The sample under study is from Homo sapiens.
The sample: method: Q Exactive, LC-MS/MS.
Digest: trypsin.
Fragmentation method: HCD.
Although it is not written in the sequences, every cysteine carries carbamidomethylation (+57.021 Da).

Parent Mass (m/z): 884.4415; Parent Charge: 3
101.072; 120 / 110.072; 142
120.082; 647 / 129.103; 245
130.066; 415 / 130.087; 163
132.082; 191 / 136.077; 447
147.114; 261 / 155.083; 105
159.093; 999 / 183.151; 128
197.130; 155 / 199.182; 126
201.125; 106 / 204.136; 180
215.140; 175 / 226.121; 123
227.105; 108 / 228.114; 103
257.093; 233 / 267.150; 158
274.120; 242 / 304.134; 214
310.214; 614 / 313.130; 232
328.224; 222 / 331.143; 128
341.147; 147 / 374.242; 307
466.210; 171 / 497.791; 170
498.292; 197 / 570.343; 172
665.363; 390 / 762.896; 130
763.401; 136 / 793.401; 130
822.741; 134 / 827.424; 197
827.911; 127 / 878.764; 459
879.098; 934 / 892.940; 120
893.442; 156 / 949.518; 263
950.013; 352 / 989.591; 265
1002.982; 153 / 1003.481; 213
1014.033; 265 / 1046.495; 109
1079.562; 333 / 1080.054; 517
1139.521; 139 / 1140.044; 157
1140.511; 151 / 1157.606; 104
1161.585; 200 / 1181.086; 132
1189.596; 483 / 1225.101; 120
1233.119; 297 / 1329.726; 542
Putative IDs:
#1 WSGYMEGAVEAGERAAREVLN(deam)GLGK: 0.90
Mods: deamidation on N21 | Chemical formula: C114H179N33O38S | Monoisotopic mass: 2650.2809 Da | Precursor error: +8.2 ppm | Explained intensity: 43% | Stretches of unproven order: G7-N21, G22-L23
Annotation: y1-H2O (129.10), y1-NH3 (130.09), imm(Y) (136.08), y1 (147.11), imm(W) (159.09), y2 (204.14), b2 (274.12), b3-H2O (313.13), b3 (331.14), y4 (374.24), y23+++ (793.40), prec-NH3+++ (878.76), prec-NH3+++ 13C (879.10), y19++ (949.52), y19++ 13C (950.01), y20++ (1014.03), y21++ (1079.56), y23-NH3++ (1181.09), y23++ (1189.60), y24++ (1233.12)